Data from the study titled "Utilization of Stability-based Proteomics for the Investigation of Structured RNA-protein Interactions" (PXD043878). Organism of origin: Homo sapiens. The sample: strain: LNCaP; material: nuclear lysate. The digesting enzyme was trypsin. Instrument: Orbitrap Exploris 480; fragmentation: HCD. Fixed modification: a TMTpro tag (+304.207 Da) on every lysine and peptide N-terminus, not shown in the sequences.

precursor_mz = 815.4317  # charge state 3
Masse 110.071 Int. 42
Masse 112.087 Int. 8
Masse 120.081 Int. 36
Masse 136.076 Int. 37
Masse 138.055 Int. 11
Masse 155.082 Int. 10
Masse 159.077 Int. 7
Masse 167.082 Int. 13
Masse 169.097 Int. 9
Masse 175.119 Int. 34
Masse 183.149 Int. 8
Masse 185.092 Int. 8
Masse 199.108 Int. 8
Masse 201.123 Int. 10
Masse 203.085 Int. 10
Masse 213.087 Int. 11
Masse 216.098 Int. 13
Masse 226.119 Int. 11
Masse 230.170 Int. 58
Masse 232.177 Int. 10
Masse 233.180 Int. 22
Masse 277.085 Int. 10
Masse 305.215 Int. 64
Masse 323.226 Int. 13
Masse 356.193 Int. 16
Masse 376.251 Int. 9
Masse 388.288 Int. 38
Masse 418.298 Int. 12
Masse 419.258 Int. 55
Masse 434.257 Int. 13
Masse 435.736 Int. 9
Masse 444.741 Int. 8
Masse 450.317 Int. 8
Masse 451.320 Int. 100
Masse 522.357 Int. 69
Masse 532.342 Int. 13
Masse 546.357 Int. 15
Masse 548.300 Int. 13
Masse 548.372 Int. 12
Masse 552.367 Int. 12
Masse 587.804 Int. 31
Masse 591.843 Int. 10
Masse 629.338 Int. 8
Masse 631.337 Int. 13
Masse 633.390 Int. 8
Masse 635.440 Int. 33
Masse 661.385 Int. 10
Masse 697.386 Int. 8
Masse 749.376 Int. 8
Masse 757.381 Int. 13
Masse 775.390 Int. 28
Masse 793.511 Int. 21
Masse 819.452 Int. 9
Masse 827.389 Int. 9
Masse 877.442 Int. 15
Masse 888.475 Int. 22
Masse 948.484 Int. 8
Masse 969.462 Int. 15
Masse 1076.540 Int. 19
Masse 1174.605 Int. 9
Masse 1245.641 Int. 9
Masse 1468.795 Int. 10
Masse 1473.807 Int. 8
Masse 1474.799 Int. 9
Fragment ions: 451.32 [y1] | 522.36 [y2] | 305.22 [cleaved tag] | 419.26 [b1] | 635.44 [y3] | 775.39 [b5] | 888.48 [b6] | 793.51 [y5] | 757.38 [b5-H2O] | 631.34 [b3] | 1245.64 [b10] | 1174.61 [b9]
Proposed peptides:
1. NPDGSLSQAAMM[Oxidation]QSALAK (weak, 55%)
2. NPDGSLSQAAM[Oxidation]MQSALAK (weak, 40%)
Organism: Homo sapiens
Measured neutral mass: 2443.273 Da